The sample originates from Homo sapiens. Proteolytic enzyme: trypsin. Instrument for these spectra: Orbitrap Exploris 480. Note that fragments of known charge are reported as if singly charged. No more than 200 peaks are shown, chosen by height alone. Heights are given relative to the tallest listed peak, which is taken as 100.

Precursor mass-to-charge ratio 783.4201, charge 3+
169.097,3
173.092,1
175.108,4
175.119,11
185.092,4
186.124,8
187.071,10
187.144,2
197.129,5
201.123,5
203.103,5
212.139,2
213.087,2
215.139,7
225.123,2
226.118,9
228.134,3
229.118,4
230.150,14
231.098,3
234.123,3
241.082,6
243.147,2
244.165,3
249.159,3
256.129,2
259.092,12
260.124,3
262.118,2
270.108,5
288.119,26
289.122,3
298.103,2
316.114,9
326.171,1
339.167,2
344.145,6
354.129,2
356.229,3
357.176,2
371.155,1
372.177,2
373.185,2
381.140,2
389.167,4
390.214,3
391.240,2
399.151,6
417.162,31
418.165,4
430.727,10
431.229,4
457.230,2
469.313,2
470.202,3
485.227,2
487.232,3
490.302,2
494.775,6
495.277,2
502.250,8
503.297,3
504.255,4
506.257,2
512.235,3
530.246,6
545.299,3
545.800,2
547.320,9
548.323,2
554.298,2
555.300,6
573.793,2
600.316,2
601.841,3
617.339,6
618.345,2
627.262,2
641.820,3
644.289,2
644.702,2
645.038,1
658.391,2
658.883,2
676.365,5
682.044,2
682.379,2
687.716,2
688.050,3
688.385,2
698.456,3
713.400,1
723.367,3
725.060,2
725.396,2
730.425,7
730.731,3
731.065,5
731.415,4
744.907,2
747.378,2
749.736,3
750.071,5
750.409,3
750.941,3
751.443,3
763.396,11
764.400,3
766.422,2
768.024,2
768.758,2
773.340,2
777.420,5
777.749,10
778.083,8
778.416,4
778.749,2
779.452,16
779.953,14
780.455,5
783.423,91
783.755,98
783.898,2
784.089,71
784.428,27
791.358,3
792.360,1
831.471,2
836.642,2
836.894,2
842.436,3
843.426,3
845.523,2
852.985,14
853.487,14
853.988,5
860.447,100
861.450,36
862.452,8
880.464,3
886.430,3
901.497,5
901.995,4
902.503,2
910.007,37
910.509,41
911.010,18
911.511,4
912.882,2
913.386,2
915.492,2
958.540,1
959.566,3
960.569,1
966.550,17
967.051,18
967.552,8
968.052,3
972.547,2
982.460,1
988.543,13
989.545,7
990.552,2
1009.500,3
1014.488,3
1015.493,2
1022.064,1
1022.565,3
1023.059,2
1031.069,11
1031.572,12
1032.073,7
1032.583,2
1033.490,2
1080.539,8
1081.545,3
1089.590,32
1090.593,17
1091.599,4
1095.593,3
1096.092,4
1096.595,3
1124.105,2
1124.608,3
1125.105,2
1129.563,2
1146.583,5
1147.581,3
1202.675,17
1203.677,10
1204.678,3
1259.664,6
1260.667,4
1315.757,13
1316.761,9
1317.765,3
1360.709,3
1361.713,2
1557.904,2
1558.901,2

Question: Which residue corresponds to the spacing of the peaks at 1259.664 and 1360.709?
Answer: The match is threonine (T): gap 101.045, residue mass 101.048.

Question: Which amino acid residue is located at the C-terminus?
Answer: Arginine [R].

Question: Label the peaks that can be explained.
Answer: y1+ +R 175.119; y4+ +TTL 490.302; y5+ +G 547.320; y6+ +E 676.365; y7+ +S 763.396; y8+ +P 860.447; y8++ 430.727; y9+ +K 988.543; y9++ 494.775; y10+ +T 1089.590; y10++ 545.299; y11+ +I 1202.675; y11++ 601.841; y12+ +L 1315.757; y13++ +K(+57.02) 750.941; y14+ +G 1557.904; y14++ 779.452; y15++ +F 852.985; y16++ +N 910.007; y17++ +I 966.550; y18++ +E 1031.069; y18+++ 687.716; y19++ +E 1095.593; y19+++ 730.731; y20++ +G 1124.105; y20+++ 749.736; b3+ +TGE 288.119; b4+ +E 417.162; b5+ +I 530.246; b6+ +N 644.289; b7+ +F 791.358; b9+ +GK(+57.02) 1033.490; b10+ +L 1146.583; b10++ 573.793; b11+ +I 1259.664; b12+ +T 1360.709; b13++ +K 744.907; y3-H2O++ 186.124; y8-H2O+ 842.436; y8-NH3+ 843.426; y16-NH3++ 901.497; y18-H2O++ 1022.064; y18-NH3++ 1022.565; b3-H2O+ 270.108; b4-H2O+ 399.151; b5-H2O+ 512.235; b6-NH3+ 627.262; b7-H2O+ 773.340; b10-NH3+ 1129.563; a3+ 260.124; a4+ 389.167; a5+ 502.250; p-H2O+++ 777.420; p-NH3+++ 777.749; p+++ 783.423; int(TT-CO) 175.108; int(PS) 185.092; int(GE) 187.071; int(IT-CO) 187.144; int(IT-H2O) 197.129; int(TT) 203.103; int(TK-H2O) 212.139; int(IT) 215.139; int(IN) 228.134; int(TK) 230.150; int(EE-CO) 231.098; int(NF-CO) 234.123; int(EE-H2O) 241.082; int(GK(+57.02)) 243.147; int(EE) 259.092; int(NF) 262.118; int(GEE-H2O) 298.103; int(GEE) 316.114; int(EIN-H2O) 339.167; int(GK(+57.02)L) 356.229; int(EIN) 357.176; int(PSEG) 371.155; int(EEI) 372.177; int(FGK(+57.02)) 390.214; int(GK(+57.02)LI) 469.313; int(FGK(+57.02)L) 503.297; int(NFGK(+57.02)) 504.255; b3+ isotope 289.122; b4+ isotope 418.165; y8++ isotope 431.229; y9++ isotope 495.277; y10++ isotope 545.800; y5+ isotope 548.323; y18+++ isotope 688.050; y18+++ 2nd isotope 688.385; y19+++ isotope 731.065; y20+++ isotope 750.071; y20+++ 2nd isotope 750.409; y13++ isotope 751.443; y7+ isotope 764.400; p-NH3+++ isotope 778.083; p-NH3+++ 2nd isotope 778.416; p-NH3+++ 3rd isotope 778.749; y14++ isotope 779.953; y14++ 2nd isotope 780.455; p+++ isotope 783.755; p+++ 2nd isotope 784.089; p+++ 3rd isotope 784.428; b7+ isotope 792.360; y15++ isotope 853.487; y15++ 2nd isotope 853.988; y8+ isotope 861.450; y8+ 2nd isotope 862.452; y16-NH3++ isotope 901.995; y16-NH3++ 2nd isotope 902.503; y16++ isotope 910.509; y16++ 2nd isotope 911.010; y16++ 3rd isotope 911.511; y17++ isotope 967.051; y17++ 2nd isotope 967.552; y17++ 3rd isotope 968.052; y9+ isotope 989.545; y9+ 2nd isotope 990.552; y18-NH3++ isotope 1023.059; y18++ isotope 1031.572; y18++ 2nd isotope 1032.073; y18++ 3rd isotope 1032.583; y10+ isotope 1090.593; y10+ 2nd isotope 1091.599; y19++ isotope 1096.092; y19++ 2nd isotope 1096.595; y20++ isotope 1124.608; y20++ 2nd isotope 1125.105; b10+ isotope 1147.581; y11+ isotope 1203.677; y11+ 2nd isotope 1204.678; b11+ isotope 1260.667; y12+ isotope 1316.761; y12+ 2nd isotope 1317.765; b12+ isotope 1361.713; y14+ isotope 1558.901

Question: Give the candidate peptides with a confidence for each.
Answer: {"TGEEINFGK(+57.02)LITKPSEGTTLR": 0.90}